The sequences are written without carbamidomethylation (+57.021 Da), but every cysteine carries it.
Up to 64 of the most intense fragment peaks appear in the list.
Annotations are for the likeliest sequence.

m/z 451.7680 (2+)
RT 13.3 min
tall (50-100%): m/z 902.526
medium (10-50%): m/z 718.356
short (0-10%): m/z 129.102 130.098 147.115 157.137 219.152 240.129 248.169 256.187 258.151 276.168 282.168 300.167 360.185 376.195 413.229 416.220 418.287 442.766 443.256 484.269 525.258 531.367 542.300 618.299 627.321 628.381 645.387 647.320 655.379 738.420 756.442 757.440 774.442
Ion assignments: 147.115 y1; 248.169 y2; 418.287 y4; 531.367 y5; 645.387 y6; 774.442 y7; 258.151 b2; 542.300 b5; 655.379 b6; 756.442 b7; 129.102 y1-H2O; 628.381 y6-NH3; 757.440 y7-NH3; 240.129 b2-H2O; 525.258 b5-NH3; 738.420 b7-H2O; 442.766 precursor-H2O++; 443.256 precursor-NH3++
Candidate sequences:
1. KENLGITK: 99%
Modified residues: none | Chemical formula: C39H71N11O13 | Calculated monoisotopic mass: 901.5233 Da | Error: -2.0 ppm | Share of listed intensity explained: 29% | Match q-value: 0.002 | Stretches of unproven order: none

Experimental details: Peptides were generated by digestion with trypsin.